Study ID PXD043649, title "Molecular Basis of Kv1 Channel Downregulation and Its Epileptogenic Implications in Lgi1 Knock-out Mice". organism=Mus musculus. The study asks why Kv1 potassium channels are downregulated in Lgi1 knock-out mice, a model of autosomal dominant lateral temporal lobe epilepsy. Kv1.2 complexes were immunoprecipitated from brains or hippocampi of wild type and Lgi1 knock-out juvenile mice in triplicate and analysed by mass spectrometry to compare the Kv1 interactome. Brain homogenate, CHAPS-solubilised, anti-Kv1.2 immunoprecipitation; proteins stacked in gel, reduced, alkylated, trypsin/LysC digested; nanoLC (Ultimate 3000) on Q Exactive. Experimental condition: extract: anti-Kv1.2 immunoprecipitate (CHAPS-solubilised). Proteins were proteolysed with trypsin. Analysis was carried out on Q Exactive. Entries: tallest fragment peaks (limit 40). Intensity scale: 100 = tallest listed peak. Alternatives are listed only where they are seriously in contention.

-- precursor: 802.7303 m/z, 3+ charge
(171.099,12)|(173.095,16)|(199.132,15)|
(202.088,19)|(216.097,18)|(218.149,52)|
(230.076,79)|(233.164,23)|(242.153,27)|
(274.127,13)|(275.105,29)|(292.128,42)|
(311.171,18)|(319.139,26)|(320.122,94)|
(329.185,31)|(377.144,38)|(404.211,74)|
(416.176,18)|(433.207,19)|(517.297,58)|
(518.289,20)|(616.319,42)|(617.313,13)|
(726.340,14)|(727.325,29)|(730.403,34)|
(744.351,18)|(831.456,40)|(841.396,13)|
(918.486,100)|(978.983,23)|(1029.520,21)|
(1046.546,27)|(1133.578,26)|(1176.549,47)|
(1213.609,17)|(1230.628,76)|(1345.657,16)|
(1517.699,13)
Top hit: [+58.0055]-NGFIQSLKDDPSQSTNVLGEAK (uncertain, 40%); else NGFIQSLK[+58.0055]DDPSQSTNVLGEAK (outside chance, 10%); else another sequence or form (uncertain, 50%)
Precursor neutral mass: 2405.169 Da
Matched peaks (first sequence):
(171.099,12) <?>|(173.095,16) <?>|(199.132,15) <?>|
(202.088,19) <?>|(216.097,18) <QS internal>|(218.149,52) <y2>|
(230.076,79) <b2>|(233.164,23) <?>|(242.153,27) <?>|
(274.127,13) <?>|(275.105,29) <?>|(292.128,42) <?>|
(311.171,18) <?>|(319.139,26) <?>|(320.122,94) <?>|
(329.185,31) <y3-H2O>|(377.144,38) <b3>|(404.211,74) <y4>|
(416.176,18) <?>|(433.207,19) <?>|(517.297,58) <y5>|
(518.289,20) <?>|(616.319,42) <?>|(617.313,13) <?>|
(726.340,14) <?>|(727.325,29) <?>|(730.403,34) <y7>|
(744.351,18) <?>|(831.456,40) <y8>|(841.396,13) <?>|
(918.486,100) <y9>|(978.983,23) <?>|(1029.520,21) <y10-NH3>|
(1046.546,27) <y10>|(1133.578,26) <y11>|(1176.549,47) <b10>|
(1213.609,17) <y12-NH3>|(1230.628,76) <y12>|(1345.657,16) <y13>|
(1517.699,13) <?>